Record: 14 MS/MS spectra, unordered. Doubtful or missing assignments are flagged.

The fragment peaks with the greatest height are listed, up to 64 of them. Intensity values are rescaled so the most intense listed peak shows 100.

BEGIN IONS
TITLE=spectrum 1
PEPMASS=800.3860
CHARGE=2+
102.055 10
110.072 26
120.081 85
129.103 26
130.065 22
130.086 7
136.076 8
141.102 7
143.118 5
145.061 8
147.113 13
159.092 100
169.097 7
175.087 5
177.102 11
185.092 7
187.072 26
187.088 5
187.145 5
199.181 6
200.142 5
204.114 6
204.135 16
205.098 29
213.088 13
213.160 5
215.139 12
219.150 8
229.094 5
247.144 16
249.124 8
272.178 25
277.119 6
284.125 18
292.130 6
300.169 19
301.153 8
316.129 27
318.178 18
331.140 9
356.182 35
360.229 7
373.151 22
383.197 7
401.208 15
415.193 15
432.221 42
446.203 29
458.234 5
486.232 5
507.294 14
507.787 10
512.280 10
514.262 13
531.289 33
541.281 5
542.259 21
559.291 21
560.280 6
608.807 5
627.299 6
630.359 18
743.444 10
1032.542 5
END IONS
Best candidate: TPGREDAAEETAAPGK (confidence 0.60); alternatively something unlisted (confidence 0.40)
Measured neutral mass: 1598.757 Da
Interpreted peaks: 129.103: y1-H2O+ | 204.135: y2+ | 147.113: y1+ | 102.055: Imm-E | 130.086: y1-NH3+ | 541.281: b5+

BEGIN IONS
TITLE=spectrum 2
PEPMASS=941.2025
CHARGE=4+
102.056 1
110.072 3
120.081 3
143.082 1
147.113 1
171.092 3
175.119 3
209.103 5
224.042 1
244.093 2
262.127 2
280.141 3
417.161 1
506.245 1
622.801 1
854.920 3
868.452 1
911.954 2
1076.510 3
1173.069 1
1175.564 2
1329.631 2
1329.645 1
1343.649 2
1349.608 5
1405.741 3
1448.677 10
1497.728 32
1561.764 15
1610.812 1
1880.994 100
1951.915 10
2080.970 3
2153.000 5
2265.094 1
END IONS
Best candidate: HAAPFQSLHDAC[+71.0371]VIFNEEALPAGEQFSFKTEEK (confidence 0.90)
Measured neutral mass: 3760.781 Da
Interpreted peaks: 1497.728: y13+ | 1561.764: b14+ | 1448.677: b13+ | 1951.915: b17+ | 1349.608: b12+ | 209.103: b2+ | 854.920: b15++ | 2080.970: b18+ | 110.072: Imm-H | 1076.510: b19++ | 120.081: Imm-F | 280.141: b3+ | 262.127: b3-H2O+ | 1175.564: b11+ | 244.093: int. NE | 1329.631: y11+ | 147.113: y1+ | 2265.094: b20+ | 1173.069: b21-NH3++ | 1329.645: y23++ | 1610.812: y14+ | 868.452: y7+ | 143.082: int. AA | 102.056: Imm-E | 506.245: y4+

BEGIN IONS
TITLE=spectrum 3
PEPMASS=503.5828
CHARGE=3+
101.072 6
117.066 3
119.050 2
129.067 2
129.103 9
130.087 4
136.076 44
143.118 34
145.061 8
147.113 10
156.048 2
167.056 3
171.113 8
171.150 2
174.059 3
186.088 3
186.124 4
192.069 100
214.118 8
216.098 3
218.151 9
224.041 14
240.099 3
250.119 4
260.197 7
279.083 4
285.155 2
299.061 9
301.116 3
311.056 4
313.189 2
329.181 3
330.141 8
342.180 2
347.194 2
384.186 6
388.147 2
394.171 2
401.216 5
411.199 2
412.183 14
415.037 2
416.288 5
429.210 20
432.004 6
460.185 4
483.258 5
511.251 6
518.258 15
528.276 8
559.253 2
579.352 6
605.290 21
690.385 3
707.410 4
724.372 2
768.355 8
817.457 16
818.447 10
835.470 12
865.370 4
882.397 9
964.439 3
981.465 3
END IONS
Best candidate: SGANVVVNYSGNEAK (confidence 0.99)
Intensity explained: 44%
Measured neutral mass: 1507.727 Da
Interpreted peaks: 136.076: Imm-Y | 605.290: y6+ | 429.210: b5+ | 518.258: y5+ | 412.183: b5-NH3+ | 147.113: y1+ | 129.103: y1-H2O+ | 218.151: y2+ | 882.397: y8+ | 330.141: b4+ | 528.276: b6+ | 768.355: y7+ | 145.061: b2+ | 511.251: b6-NH3+ | 401.216: a5+ | 130.087: y1-NH3+ | 865.370: y8-NH3+ | 117.066: a2+ | 981.465: y9+ | 964.439: y9-NH3+ | 301.116: int. GNE | 216.098: b3+ | 329.181: y3-H2O+ | 285.155: int. ANV | 411.199: b5-H2O+ | 388.147: int. SGNE | 347.194: y3+ | 313.189: int. NVV | 342.180: int. GANV

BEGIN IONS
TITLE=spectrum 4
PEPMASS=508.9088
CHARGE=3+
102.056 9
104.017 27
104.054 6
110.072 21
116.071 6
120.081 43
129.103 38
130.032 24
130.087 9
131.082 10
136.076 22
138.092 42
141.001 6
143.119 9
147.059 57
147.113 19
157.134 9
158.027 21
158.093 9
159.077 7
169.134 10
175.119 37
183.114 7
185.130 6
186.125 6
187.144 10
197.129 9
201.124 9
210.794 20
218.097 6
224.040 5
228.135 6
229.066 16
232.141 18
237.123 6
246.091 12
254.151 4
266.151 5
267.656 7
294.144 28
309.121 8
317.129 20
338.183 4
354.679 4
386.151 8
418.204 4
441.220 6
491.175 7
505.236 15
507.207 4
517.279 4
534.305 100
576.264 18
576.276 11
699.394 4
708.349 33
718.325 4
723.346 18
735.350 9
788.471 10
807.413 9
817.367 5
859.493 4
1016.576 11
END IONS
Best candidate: C[+71.0371]AAC[+71.0371]INVC[+71.0371]PVYR (confidence 0.90)
Measured neutral mass: 1523.705 Da
Interpreted peaks: 534.305: y4+ | 147.059: a1+ | 175.119: y1+ | 708.349: y5+ | 136.076: Imm-Y | 317.129: b3+ | 246.091: b2+ | 158.093: y1-NH3+ | 807.413: y6+ | 491.175: b4+ | 267.656: y4++ | 218.097: a2+ | 817.367: b7+ | 338.183: y2+ | 354.679: y5++ | 517.279: y4-NH3+

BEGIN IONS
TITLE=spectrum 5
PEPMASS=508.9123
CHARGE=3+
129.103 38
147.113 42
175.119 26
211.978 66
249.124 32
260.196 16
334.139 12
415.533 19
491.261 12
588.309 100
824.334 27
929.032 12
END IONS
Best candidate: YRDQM(+15.99)NIPSSAAR (confidence 0.90)
Intensity explained: 41%
Measured neutral mass: 1523.715 Da
Interpreted peaks: 588.309: y6+ | 824.334: b6+ | 175.119: y1+ | 491.261: y5+

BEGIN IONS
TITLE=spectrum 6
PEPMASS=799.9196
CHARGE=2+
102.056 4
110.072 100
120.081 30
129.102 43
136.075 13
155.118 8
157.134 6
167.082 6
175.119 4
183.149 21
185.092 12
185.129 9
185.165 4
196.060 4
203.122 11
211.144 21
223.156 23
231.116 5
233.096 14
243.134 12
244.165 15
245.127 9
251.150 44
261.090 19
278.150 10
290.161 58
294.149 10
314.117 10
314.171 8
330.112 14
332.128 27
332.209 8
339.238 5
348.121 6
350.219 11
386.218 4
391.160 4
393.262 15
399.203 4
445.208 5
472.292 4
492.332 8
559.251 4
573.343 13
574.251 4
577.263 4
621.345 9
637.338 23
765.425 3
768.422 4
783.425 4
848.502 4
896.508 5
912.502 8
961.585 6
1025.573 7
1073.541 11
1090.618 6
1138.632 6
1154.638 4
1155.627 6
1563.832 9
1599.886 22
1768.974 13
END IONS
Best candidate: EMALELFKPFVM(+15.99)K (confidence 0.99)
Intensity explained: 30%
Measured neutral mass: 1597.825 Da
Interpreted peaks: 129.102: y1-H2O+ | 120.081: Imm-F | 332.128: b3+ | 637.338: y5+ | 261.090: b2+ | 233.096: a2+ | 573.343: y5-CH4SO+ | 294.149: y2+ | 314.117: b3-H2O+ | 314.171: int. ALE | 912.502: y7+ | 1025.573: y8+ | 961.585: y8-CH4SO+ | 445.208: b4+ | 1154.638: y9+ | 472.292: int. KPFV | 848.502: y7-CH4SO+ | 574.251: b5+ | 102.056: a1+ | 765.425: y6+

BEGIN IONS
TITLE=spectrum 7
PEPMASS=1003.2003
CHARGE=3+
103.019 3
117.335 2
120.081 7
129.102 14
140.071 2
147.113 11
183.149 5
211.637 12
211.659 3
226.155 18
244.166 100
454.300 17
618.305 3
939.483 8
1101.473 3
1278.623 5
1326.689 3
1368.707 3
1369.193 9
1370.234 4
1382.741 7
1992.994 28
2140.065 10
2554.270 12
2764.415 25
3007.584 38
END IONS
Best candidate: LRNIRPVSEQENVNIDDFLETAPIPK (confidence 0.60); alternatively something unlisted (confidence 0.40)
Measured neutral mass: 3006.579 Da
Interpreted peaks: 244.166: y2+ | 3007.584: prec+ | 1992.994: b17+ | 2764.415: b24+ | 226.155: y2-H2O+ | 454.300: y4+ | 129.102: y1-H2O+ | 2554.270: b22+ | 147.113: y1+ | 2140.065: b18+ | 939.483: b16++ | 120.081: Imm-F

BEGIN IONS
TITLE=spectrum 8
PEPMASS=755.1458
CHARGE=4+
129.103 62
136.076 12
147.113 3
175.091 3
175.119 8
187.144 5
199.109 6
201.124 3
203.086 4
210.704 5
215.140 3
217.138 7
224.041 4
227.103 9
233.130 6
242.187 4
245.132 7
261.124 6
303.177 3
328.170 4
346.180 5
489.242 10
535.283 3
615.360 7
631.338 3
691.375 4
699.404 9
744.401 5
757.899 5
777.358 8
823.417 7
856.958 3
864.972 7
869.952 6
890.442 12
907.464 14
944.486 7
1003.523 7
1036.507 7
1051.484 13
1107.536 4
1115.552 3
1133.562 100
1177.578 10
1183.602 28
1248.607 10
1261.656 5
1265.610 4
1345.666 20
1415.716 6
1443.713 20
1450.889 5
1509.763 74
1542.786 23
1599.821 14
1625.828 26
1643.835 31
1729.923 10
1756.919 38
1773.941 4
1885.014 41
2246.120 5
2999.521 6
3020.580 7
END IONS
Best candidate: RLGVRGDWENPYVTLKPEYEAQQIR (confidence 0.99)
Intensity explained: 56%
Measured neutral mass: 3016.554 Da
Interpreted peaks: 1133.562: y9+ | 1885.014: b16+ | 1756.919: b15+ | 1643.835: b14+ | 1183.602: b10+ | 1625.828: b14-H2O+ | 1542.786: b13+ | 1443.713: b12+ | 907.464: y7+ | 136.076: Imm-Y | 890.442: y7-NH3+ | 227.103: int. PE | 175.119: y1+ | 1036.507: y8+ | 615.360: y5+ | 1415.716: a12+ | 869.952: b15-H2O++ | 261.124: int. PY | 233.130: int. PY-CO | 199.109: int. PE-CO | 744.401: y6+ | 2246.120: y18-H2O+ | 187.144: int. TL-CO | 1261.656: y10+ | 242.187: int. LK | 631.338: y10++ | 201.124: int. VT | 1115.552: y9-H2O+ | 215.140: int. TL | 535.283: b9++

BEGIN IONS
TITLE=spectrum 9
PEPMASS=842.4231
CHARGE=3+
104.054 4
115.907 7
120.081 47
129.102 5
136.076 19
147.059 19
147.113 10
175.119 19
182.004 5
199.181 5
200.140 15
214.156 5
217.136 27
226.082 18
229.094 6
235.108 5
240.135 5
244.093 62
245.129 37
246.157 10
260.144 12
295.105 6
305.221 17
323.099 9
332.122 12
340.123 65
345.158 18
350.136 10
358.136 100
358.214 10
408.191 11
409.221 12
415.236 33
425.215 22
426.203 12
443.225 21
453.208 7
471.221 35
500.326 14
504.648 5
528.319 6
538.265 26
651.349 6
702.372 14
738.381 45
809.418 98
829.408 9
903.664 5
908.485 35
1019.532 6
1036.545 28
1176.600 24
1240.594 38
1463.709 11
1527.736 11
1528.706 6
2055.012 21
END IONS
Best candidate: ENNIPFLGIC[+71.0371]LGM[+15.9949]QVASIEYAR (confidence 0.90)
Measured neutral mass: 2524.247 Da
Interpreted peaks: 358.136: b3+ | 809.418: y7+ | 340.123: b3-H2O+ | 244.093: b2+ | 120.081: Imm-F | 738.381: y6+ | 1240.594: y11+ | 245.129: int. PF | 471.221: b4+ | 908.485: y8+ | 415.236: int. PFLG | 1036.545: y9+ | 217.136: int. PF-CO | 538.265: y4+ | 1176.600: y11-CH4SO+ | 443.225: a4+ | 175.119: y1+ | 136.076: Imm-Y | 226.082: b2-H2O+ | 345.158: int. GIC[+71.0371] | 409.221: y3+ | 1527.736: y13+ | 246.157: y2+ | 358.214: int. IPF | 453.208: b4-H2O+ | 651.349: y5+ | 528.319: int. PFLGI | 229.094: int. NN | 235.108: int. YA | 104.054: Imm-M

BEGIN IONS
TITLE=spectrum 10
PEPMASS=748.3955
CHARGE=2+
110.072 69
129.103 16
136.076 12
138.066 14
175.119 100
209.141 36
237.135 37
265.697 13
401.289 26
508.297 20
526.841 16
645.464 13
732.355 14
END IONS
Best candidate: HVEDRLSEELLR (confidence 0.90)
Intensity explained: 75%
Measured neutral mass: 1494.776 Da
Interpreted peaks: 175.119: y1+ | 110.072: Imm-H | 237.135: b2+ | 209.141: a2+ | 401.289: y3+ | 508.297: y8++

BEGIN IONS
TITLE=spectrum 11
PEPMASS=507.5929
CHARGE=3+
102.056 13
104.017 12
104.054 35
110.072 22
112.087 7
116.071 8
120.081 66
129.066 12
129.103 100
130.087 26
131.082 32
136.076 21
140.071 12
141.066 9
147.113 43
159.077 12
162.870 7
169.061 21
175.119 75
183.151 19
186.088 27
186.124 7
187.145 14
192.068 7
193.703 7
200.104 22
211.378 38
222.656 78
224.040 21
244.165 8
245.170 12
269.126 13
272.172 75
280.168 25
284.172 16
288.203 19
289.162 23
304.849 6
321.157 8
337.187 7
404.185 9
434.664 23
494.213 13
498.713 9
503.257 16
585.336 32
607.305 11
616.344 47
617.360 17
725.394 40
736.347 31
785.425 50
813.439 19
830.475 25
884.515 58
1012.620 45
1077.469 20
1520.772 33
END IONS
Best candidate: RYC[+71.0371]LEPEDIRR (confidence 0.90)
Measured neutral mass: 1519.757 Da
Interpreted peaks: 222.656: y3++ | 175.119: y1+ | 785.425: y6+ | 1520.772: prec+ | 736.347: b5+ | 280.168: y4++ | 136.076: Imm-Y | 1077.469: b8+ | 102.056: Imm-E | 494.213: b3+ | 607.305: b4+ | 112.087: Imm-R-NH3

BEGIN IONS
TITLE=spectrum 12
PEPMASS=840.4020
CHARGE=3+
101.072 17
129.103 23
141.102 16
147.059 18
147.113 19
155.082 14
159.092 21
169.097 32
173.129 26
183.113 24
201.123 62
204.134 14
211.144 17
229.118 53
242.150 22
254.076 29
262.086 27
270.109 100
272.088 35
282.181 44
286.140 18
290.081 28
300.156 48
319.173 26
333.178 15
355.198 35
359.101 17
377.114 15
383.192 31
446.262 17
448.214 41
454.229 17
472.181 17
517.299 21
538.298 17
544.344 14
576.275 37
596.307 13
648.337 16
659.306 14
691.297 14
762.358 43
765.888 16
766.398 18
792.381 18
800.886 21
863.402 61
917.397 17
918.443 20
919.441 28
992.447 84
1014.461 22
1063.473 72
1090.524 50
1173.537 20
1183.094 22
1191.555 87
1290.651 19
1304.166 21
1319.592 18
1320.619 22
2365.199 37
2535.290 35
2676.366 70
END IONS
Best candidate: IDAVEMLM(+15.99)PALQQAETWQESGR (confidence 0.95)
Intensity explained: 45%
Measured neutral mass: 2518.184 Da
Interpreted peaks: 1191.555: y10+ | 992.447: y8+ | 1063.473: y9+ | 201.123: a2+ | 863.402: y7+ | 229.118: b2+ | 300.156: b3+ | 282.181: int. PAL | 762.358: y6+ | 448.214: y4+ | 576.275: y5+ | 919.441: b8+ | 319.173: y3+ | 159.092: Imm-W | 800.886: y14++ | 1173.537: y10-H2O+ | 286.140: int. DAV | 1319.592: y11+ | 792.381: y14-NH3++ | 101.072: Imm-Q | 538.298: int. PALQQ | 659.306: b6+

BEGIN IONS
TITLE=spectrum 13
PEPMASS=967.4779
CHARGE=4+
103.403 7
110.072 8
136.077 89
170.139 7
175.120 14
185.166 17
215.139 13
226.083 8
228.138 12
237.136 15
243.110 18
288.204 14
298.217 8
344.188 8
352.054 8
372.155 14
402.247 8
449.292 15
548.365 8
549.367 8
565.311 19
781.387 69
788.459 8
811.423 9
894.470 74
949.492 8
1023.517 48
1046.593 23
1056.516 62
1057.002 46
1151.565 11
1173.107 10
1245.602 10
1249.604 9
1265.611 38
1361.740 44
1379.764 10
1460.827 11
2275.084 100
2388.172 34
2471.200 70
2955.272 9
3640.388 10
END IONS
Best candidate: VIVHVIDMSGLEGRDPYDDYLTINQELSEYNLR (confidence 0.90)
Intensity explained: 74%
Measured neutral mass: 3865.882 Da
Interpreted peaks: 2275.084: b20+ | 136.077: Imm-Y | 894.470: y7+ | 2471.200: b22-H2O+ | 781.387: y6+ | 1056.516: b19++ | 1023.517: y8+ | 1265.611: y10+ | 2388.172: b21+ | 565.311: y4+ | 243.110: int. NQ | 185.166: a2+ | 449.292: b4+ | 237.136: int. VH | 372.155: int. NQE | 175.120: y1+ | 288.204: y2+ | 215.139: int. LT | 1151.565: y9+ | 811.423: b15++ | 402.247: y3+ | 110.072: Imm-H | 548.365: b5+

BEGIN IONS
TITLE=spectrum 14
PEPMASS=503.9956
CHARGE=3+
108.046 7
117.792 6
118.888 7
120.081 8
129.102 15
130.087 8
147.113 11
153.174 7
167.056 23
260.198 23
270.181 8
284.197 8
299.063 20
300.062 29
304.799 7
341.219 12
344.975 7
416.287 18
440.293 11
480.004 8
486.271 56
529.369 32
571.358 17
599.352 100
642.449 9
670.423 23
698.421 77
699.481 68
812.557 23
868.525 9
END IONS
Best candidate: RSLELVIGILGVLK (confidence 0.99)
Intensity explained: 79%
Measured neutral mass: 1508.965 Da
Interpreted peaks: 599.352: b5+ | 698.421: b6+ | 699.481: y7+ | 486.271: b4+ | 529.369: y5+ | 260.198: y2+ | 812.557: y8+ | 670.423: a6+ | 416.287: y4+ | 571.358: a5+ | 129.102: y1-H2O+ | 341.219: int. GILG | 147.113: y1+ | 868.525: b8+ | 642.449: y6+ | 130.087: y1-NH3+ | 284.197: int. IGI | 270.181: int. VIG

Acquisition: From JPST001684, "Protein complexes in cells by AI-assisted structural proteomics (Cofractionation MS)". Source species: Bacillus subtilis subsp. subtilis str. 168. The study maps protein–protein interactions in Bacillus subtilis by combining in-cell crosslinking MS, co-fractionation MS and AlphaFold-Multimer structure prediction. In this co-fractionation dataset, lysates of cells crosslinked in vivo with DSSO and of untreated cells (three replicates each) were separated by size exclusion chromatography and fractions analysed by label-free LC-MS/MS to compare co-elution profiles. For digestion, trypsin was used. The mass spectrometer used for acquisition was Q Exactive.